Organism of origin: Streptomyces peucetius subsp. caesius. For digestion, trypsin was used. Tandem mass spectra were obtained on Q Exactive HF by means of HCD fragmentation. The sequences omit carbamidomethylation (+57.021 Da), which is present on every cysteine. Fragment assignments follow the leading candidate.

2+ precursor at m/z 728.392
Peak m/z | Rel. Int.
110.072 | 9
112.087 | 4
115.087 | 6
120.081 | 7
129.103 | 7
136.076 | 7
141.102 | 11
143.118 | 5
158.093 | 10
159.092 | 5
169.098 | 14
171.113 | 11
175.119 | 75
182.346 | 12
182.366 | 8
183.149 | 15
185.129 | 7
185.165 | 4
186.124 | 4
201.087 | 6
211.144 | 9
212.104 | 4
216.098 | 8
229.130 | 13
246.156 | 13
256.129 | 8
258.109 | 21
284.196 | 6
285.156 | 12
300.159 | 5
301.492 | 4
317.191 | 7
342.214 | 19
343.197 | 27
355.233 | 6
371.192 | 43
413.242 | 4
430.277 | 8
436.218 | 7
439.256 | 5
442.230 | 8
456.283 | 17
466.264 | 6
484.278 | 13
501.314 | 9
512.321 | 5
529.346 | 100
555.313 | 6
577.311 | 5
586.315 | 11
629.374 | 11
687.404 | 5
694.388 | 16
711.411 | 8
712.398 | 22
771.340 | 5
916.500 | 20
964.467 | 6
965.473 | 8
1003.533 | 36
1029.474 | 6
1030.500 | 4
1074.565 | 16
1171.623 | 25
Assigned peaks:
- y1, 175.119
- y2, 246.156
- y3, 317.191
- y4, 430.277
- y5, 501.314
- y6, 629.374
- y8, 916.500
- y9, 1003.533
- y10, 1074.565
- y11, 1171.623
- y11 2+, 586.315
- b2, 171.113
- b3, 285.156
- y1-NH3, 158.093
- y2-NH3, 229.130
- y11-H2O 2+, 577.311
- b5-NH3, 436.218
- a2, 143.118
- int PAS, 256.129
- imm R-NH3, 112.087
- imm W, 159.092
Sequence: IGNPASWTQALAAR (confident)
Theoretical neutral mass: 1454.7630 Da
Bonds covered: 11 of 13
Protein match: Threonine synthase (thrC, A0ABY6IEM2)
Location: 248-261
Observed mass: 1454.769 Da